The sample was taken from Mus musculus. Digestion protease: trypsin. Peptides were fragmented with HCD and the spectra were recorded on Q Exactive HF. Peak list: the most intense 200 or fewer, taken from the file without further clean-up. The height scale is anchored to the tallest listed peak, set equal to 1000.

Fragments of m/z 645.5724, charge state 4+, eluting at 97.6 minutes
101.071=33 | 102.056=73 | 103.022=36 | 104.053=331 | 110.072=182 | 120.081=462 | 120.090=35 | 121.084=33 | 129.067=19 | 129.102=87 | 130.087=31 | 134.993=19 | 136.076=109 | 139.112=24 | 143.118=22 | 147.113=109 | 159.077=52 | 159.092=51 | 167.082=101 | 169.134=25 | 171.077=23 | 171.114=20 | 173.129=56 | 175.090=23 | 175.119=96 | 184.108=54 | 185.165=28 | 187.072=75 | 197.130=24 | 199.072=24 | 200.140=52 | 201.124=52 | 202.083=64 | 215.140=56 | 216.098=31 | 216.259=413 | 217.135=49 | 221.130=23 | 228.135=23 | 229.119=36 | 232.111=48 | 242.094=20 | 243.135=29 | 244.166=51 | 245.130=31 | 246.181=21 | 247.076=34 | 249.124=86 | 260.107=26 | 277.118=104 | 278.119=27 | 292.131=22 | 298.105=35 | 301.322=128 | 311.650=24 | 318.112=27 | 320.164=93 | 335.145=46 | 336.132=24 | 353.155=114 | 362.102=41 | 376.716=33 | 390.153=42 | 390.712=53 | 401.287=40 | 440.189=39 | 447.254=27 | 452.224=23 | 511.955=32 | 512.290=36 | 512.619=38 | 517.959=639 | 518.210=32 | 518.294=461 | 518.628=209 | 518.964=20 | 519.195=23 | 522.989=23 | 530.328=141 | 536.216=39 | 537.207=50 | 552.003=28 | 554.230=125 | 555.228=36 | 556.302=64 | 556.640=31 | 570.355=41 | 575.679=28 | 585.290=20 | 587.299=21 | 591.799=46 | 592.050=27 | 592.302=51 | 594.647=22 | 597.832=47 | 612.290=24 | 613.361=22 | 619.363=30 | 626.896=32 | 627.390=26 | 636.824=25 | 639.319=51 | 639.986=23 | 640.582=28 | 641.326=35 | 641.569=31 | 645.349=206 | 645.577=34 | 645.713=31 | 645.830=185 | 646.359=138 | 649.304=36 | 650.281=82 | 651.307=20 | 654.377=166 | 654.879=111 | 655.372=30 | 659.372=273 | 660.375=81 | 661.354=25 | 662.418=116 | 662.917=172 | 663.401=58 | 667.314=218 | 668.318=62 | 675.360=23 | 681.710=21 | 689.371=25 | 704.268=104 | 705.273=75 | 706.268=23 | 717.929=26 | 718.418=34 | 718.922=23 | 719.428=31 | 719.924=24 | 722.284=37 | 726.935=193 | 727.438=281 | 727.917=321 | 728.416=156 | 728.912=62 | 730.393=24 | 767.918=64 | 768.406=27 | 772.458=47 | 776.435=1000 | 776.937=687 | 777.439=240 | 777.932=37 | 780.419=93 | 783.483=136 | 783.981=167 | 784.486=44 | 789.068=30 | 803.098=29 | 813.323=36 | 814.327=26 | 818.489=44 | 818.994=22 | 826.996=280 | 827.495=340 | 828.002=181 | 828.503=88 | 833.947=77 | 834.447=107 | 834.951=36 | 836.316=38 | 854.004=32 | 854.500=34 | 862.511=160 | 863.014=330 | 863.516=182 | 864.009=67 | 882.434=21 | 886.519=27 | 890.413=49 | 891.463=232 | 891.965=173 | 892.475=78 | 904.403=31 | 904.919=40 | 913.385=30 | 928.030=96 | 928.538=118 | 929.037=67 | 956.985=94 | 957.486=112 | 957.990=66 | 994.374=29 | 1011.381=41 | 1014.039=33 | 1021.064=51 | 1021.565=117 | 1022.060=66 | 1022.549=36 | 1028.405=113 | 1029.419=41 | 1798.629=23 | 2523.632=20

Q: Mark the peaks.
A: {"175.119": "y1 +R", "401.287": "y3 +LL", "530.328": "y4 +E", "659.372": "y5 +E", "772.458": "y6 +I", "597.832": "y9++ +REH", "654.377": "y10++ +I", "727.917": "y11++ +F", "776.435": "y12++ +P", "517.959": "y12+++", "833.947": "y13++ +D", "556.302": "y13+++", "891.463": "y14++ +D", "594.647": "y14+++", "956.985": "y15++ +M", "591.799": "y19++++", "216.098": "b2 +TN", "353.155": "b3 +H", "440.189": "b4 +S", "554.230": "b5 +N", "667.314": "b6 +I", "913.385": "b8 +MD", "1028.405": "b9 +D", "904.403": "b15++", "767.918": "y12-NH3++", "199.072": "b2-NH3", "335.145": "b3-H2O", "336.132": "b3-NH3", "536.216": "b5-H2O", "537.207": "b5-NH3", "649.304": "b6-H2O", "650.281": "b6-NH3", "1011.381": "b9-NH3", "639.319": "a6", "200.140": "internal NI-CO", "202.083": "internal SN", "215.140": "internal IE-CO", "217.135": "internal IM-CO", "228.135": "internal NI", "243.135": "internal IE", "245.130": "internal IM", "247.076": "internal MD", "362.102": "internal MDD", "452.224": "internal HSNI", "780.419": "internal PFIREH", "102.056": "immonium E", "104.053": "immonium M", "110.072": "immonium H", "120.081": "immonium F", "121.084": "immonium F 13C", "518.294": "y12+++ 13C", "518.628": "y12+++ 13C2", "518.964": "y12+++ 13C3", "555.228": "b5 13C", "556.640": "y13+++ 13C", "592.050": "y19++++ 13C", "592.302": "y19++++ 13C2", "654.879": "y10++ 13C", "660.375": "y5 13C", "668.318": "b6 13C", "728.416": "y11++ 13C", "728.912": "y11++ 13C2", "776.937": "y12++ 13C", "777.439": "y12++ 13C2", "834.447": "y13++ 13C", "834.951": "y13++ 13C2", "891.965": "y14++ 13C", "892.475": "y14++ 13C2", "957.486": "y15++ 13C", "957.990": "y15++ 13C2"}

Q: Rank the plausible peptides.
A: {"TNHSNIMDDPFIREHIEELLR": 0.99}